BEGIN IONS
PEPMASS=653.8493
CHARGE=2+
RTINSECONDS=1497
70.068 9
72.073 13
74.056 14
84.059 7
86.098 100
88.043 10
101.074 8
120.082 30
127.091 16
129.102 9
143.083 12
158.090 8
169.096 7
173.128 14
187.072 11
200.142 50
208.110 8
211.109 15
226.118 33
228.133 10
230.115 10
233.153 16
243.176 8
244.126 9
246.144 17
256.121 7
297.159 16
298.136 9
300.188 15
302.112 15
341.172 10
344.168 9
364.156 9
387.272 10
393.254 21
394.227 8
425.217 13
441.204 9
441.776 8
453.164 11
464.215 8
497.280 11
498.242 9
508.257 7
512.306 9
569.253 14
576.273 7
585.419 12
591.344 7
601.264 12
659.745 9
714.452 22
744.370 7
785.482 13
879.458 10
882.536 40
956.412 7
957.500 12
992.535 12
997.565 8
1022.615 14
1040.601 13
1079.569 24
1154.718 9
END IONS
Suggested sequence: NLSIEELDFVK, very strong
PTMs: none | Calculated monoisotopic mass: 1305.6816 Da | Precursor error: +1.8 ppm | Intensity explained: 36% | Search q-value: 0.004 | Order taken from the database: N1-L2, E5-L7, F9-K11
Peaks accounted for: y3 (393.25), y4 (508.26), y7 (879.46), y8 (992.54), y9 (1079.57), b2 (228.13), y1-H2O (129.10), b2-NH3 (211.11), b3-H2O (297.16), b3-NH3 (298.14), a2 (200.14), imm. L/I (86.10), imm. D (88.04), imm. F (120.08)

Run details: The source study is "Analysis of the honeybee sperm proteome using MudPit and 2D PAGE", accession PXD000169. The sample was obtained from Apis mellifera. Sample conditions: material: sperm; time: adult male, 2-3 weeks after emergence; method: MudPIT, strong cation exchange then C18, Agilent QTOF. Protein cleavage by trypsin.